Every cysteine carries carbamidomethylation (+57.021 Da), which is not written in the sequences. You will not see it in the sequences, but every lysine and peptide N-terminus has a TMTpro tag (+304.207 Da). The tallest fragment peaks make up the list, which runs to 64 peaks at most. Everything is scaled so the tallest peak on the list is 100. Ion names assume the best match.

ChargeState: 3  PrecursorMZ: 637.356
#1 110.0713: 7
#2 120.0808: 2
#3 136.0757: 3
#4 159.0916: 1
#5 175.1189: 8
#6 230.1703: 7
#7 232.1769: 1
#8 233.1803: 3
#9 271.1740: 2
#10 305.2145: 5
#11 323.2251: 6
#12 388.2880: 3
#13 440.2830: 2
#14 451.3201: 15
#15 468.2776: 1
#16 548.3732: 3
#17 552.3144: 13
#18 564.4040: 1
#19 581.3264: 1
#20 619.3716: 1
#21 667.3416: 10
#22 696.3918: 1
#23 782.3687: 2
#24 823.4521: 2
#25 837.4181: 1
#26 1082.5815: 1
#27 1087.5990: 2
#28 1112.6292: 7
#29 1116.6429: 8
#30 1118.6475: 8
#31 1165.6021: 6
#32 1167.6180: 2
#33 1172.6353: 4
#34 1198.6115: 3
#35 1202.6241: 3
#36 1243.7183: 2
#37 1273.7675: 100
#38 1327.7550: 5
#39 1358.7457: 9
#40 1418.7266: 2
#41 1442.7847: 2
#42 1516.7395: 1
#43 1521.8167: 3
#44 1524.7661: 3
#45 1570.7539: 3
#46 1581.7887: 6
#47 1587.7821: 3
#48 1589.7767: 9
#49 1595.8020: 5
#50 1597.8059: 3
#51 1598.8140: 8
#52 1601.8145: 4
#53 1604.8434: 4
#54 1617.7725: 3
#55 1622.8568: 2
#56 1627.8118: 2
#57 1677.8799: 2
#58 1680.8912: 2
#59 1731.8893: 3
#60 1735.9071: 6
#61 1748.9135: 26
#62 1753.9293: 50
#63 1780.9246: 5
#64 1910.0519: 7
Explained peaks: 175.12 is y1 +R, 552.31 is y4 +YTL, 667.34 is y5 +D, 782.37 is y6 +D, 1327.76 is y8 +IK, 1442.78 is y9 +D, 468.28 is b1 +Y, 696.39 is b3 +DI, 1243.72 is b5 +KD, 1358.75 is b6 +D, 1521.82 is b7 +Y, 1622.86 is b8 +T, 271.17 is y2-NH3, 1604.84 is b8-H2O, 440.28 is a1, 1910.05 is p, 136.08 is immonium Y, 305.21 is intact tag
Potential peptides:
* YDIKDDYTLR, 0.99
PTMs: only the fixed ones; Cleavages seen: 9 of 9; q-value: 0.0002; Species: Rattus norvegicus; Neutral mass: 1909.046 Da; Residues the ladder does not order: none

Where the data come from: Sample from Rattus norvegicus. Recorded for this sample: material: hippocampus; time: young adult (8 weeks old at start); tmt mix: ethanol gavage and water gavage rats; fraction: 1. Enzyme: trypsin. Data were collected on Q Exactive HF.